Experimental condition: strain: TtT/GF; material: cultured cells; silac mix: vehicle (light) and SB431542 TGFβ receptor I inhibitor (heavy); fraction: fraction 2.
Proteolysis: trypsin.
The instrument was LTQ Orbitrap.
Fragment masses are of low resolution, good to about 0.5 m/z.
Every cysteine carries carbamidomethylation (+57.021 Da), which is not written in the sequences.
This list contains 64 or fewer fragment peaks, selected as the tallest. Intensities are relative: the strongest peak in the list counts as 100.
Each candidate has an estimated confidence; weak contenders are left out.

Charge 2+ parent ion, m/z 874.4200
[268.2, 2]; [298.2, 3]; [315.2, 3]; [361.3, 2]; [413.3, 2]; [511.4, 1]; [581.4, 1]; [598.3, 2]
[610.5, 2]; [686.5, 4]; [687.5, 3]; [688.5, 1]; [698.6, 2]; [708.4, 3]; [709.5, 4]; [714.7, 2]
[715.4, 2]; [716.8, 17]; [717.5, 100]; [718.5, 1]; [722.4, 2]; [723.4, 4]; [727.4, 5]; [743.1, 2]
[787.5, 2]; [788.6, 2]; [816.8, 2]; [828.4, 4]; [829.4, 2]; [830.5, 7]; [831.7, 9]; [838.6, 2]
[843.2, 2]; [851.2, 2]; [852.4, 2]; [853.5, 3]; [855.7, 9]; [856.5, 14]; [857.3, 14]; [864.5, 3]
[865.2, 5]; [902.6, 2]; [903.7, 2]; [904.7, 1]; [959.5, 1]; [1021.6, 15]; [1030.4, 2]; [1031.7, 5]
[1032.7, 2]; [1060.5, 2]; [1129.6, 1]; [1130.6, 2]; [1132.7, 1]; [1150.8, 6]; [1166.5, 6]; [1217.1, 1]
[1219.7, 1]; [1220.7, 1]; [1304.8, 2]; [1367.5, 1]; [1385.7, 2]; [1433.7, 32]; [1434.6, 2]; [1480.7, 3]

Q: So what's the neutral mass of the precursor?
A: 1746.825 Da; that is (m/z − 1.00728) times 2.

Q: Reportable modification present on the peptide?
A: The answer is yes: a heavy SILAC label on R16.

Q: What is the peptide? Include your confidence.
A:
#1 WQPGEEPAGSVVQDSR[+6.0201] [firm]

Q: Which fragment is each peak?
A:
- 268.2: y2
- 298.2: b2-NH3
- 315.2: b2
- 708.4: y14-H2O^2+
- 709.5: y6
- 717.5: y14^2+
- 727.4: b6
- 853.5: y8
- 1021.6: y10
- 1150.8: y11
- 1433.7: y14
- 1434.6: y14 M+1
- 1480.7: b14

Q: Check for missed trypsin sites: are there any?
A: No site was missed.

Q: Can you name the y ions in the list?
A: y2, y6, y8, y10, y11 and y14.

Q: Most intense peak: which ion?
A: Peak at m/z 717.5, assigned y14^2+: the last 14 residues (PGEEPAGSVVQDSR), charge 2+.